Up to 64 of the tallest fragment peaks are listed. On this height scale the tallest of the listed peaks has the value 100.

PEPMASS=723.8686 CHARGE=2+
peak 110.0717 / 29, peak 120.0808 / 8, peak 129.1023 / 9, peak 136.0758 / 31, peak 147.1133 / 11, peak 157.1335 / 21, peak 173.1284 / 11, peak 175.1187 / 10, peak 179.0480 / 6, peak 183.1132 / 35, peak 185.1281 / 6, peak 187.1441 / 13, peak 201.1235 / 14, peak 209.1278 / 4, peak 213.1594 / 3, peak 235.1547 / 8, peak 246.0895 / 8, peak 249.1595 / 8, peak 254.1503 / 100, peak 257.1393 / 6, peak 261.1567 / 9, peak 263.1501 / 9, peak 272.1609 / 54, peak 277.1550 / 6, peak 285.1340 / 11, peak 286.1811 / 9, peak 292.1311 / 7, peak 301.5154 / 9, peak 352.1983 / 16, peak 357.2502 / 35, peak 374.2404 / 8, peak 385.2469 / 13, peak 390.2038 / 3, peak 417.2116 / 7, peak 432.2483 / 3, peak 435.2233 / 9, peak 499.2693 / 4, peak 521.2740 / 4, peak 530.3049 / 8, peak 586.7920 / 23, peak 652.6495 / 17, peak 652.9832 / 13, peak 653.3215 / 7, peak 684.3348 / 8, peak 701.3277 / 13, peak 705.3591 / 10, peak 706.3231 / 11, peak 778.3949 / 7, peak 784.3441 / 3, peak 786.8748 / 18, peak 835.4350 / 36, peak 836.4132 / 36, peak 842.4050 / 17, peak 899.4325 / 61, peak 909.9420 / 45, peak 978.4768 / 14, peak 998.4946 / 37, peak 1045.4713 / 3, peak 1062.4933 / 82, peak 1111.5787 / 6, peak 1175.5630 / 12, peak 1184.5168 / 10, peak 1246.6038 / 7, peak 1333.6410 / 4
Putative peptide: LSAIYGGTYM[Oxidation]LNK, 99%
Mods: oxidation on M10 | Monoisotopic mass: 1445.7225 Da | Measured neutral mass: 1445.723 Da
Peak identities:
147.11	y(1)+
261.16	y(2)+
374.24	y(3)+
521.27	y(4)+
684.33	y(5)+
842.41	y(7)+
899.43	y(8)+
1062.49	y(9)+
1175.56	y(10)+
1246.60	y(11)+
1333.64	y(12)+
201.12	b(2)+
272.16	b(3)+
385.25	b(4)+
129.10	y(1)-H2O+
835.44	y(8)-CH4SO+
998.49	y(9)-CH4SO+
1045.47	y(9)-NH3+
1111.58	y(10)-CH4SO+
183.11	b(2)-H2O+
254.15	b(3)-H2O+
530.30	b(5)-H2O+
173.13	a(2)+
357.25	a(4)+
157.13	int. AI-CO
185.13	int. AI
249.16	int. IY-CO
277.16	int. IY
435.22	int. SAIY
136.08	immonium Y

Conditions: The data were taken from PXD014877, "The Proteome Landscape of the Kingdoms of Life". Recorded for this sample: organism: Gallus gallus; fraction: high-pH fraction 7. The enzyme used for digestion was trypsin. The instrument in this experiment was Q Exactive; ions were fragmented by HCD.